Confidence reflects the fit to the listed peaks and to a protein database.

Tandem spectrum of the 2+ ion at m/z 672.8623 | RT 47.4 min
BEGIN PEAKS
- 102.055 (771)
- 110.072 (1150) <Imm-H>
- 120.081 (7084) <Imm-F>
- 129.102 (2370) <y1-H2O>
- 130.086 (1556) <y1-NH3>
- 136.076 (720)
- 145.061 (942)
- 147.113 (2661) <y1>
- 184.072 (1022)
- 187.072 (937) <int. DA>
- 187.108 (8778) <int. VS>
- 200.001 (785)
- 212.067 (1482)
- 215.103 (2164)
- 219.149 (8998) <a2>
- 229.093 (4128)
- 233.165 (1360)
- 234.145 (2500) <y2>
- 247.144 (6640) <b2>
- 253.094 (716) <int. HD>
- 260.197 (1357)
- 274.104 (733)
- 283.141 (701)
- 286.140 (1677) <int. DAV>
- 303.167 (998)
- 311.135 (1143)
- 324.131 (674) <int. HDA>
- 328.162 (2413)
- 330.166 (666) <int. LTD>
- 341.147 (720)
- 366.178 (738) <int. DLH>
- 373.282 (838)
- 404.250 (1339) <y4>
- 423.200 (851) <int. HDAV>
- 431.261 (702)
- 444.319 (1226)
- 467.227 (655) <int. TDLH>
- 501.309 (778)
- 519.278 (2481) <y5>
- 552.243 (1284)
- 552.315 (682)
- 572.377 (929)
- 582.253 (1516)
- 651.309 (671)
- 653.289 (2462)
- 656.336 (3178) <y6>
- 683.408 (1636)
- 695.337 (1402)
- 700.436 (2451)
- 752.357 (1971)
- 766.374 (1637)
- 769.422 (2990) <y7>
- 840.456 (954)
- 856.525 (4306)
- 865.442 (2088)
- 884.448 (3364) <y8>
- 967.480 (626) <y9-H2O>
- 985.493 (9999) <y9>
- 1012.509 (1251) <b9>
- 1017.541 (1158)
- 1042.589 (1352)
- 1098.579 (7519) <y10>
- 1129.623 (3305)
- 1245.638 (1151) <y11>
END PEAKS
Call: VFLTDLHDAVSK
Reliability: secure, 99%
Precursor mass error: +1.1 ppm | Matched intensity: 60% | Bonds covered: 11 of 11 | Precursor neutral mass: 1343.710 Da

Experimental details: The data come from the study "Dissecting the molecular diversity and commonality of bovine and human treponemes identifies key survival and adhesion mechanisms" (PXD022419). Conditions of this sample: organism: Treponema phagedenis; material: cell pellet. The protease used was trypsin. The instrument in this experiment was Q Exactive.